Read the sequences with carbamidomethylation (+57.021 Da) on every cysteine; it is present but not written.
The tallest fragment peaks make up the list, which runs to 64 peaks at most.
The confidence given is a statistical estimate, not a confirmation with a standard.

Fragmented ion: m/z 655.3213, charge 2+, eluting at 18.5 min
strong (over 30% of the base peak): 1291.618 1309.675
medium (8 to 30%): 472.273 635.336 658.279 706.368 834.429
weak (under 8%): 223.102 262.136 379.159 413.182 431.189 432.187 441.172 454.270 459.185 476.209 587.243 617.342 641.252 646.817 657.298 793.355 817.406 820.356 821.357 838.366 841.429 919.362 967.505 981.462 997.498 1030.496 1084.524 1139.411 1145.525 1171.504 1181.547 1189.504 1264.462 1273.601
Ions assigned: 262.136 y(2) | 379.159 int(SYQ) | 459.185 b(4)-NH3 | 472.273 y(4) | 476.209 b(4) | 587.243 b(5)-NH3 | 635.336 y(5) | 657.298 b(6)-H2O | 658.279 b(6)-NH3 | 706.368 y(6) | 817.406 y(7)-NH3 | 820.356 b(7)-H2O | 834.429 y(7) | 838.366 b(7) | 997.498 y(8) | 1030.496 b(9)-H2O | 1084.524 y(9) | 1145.525 b(10)-H2O
Rank 1: QPSYQAYPLDK
Reliability: confident, 99%
Modified residues: none
Elemental formula: C60H88N14O19
Matched intensity: 37%
Cleavages seen: 7 of 10
Protein's organism: Periconia digitata
Order not fixed by the main ion series: Q1-P2, P8-L9, D10-K11

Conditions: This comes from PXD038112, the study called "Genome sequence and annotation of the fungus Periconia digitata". The sample material stems from Periconia digitata. Experimental condition: strain: Y3 (CNCM I-4278); material: mycelium. Proteins were subjected to digestion with trypsin. Which instrument? timsTOF Pro.